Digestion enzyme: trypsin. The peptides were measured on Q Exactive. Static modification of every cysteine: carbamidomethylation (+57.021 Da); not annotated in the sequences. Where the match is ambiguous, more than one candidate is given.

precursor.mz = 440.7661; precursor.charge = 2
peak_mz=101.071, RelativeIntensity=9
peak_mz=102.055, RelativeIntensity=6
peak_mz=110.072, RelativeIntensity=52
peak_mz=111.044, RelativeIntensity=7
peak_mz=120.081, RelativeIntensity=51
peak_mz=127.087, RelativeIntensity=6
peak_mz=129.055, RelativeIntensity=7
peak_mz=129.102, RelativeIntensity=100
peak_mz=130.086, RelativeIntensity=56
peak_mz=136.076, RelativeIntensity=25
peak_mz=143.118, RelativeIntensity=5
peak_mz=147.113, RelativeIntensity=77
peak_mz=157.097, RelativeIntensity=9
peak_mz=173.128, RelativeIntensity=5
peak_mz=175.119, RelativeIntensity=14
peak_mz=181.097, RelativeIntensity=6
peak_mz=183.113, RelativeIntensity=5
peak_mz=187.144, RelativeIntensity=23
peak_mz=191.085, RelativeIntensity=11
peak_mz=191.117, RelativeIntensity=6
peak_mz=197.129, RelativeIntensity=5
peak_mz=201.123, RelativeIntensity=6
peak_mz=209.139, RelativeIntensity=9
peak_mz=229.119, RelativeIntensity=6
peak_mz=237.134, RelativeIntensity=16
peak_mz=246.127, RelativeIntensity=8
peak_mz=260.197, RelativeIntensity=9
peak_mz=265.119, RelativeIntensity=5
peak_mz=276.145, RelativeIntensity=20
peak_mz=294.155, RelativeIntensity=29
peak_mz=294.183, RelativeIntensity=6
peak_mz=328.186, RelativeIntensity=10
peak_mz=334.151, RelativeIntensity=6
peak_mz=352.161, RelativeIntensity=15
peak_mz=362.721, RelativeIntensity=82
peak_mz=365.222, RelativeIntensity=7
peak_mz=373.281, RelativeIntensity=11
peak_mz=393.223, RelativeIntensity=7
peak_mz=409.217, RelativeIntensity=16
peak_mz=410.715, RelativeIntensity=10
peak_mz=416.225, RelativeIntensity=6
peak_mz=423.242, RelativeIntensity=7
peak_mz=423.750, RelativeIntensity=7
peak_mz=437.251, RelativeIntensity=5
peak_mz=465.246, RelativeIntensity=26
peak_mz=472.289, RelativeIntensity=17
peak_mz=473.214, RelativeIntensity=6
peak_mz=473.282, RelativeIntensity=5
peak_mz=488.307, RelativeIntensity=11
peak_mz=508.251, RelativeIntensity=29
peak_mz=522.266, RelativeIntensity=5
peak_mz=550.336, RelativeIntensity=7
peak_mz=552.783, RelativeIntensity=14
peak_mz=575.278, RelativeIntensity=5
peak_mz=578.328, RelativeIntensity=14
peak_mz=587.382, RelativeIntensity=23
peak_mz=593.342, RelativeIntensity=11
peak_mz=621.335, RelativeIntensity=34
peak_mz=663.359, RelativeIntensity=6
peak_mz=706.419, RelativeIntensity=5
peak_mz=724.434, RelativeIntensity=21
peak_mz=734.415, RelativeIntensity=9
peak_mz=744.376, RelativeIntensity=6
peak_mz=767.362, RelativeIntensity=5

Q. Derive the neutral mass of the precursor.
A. Subtract 1.00728 from the m/z and multiply the result by 2: 879.518 Da.

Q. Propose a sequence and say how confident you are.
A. GVHVDLIK (confident)

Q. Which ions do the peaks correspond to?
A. 110.072: imm. H | 129.102: a2 | 130.086: y1-NH3 | 147.113: y1 | 157.097: b2 | 201.123: internal DL-CO | 209.139: internal VH-CO | 229.119: internal DL | 237.134: internal VH | 260.197: y2 | 276.145: b3-H2O | 294.155: b3 | 328.186: internal VDL | 352.161: internal HVD | 362.721: y6^2 | 373.281: y3 | 393.223: b4 | 465.246: internal HVDL | 488.307: y4 | 508.251: b5 | 593.342: a6 | 621.335: b6 | 706.419: y6-H2O | 724.434: y6 | 734.415: b7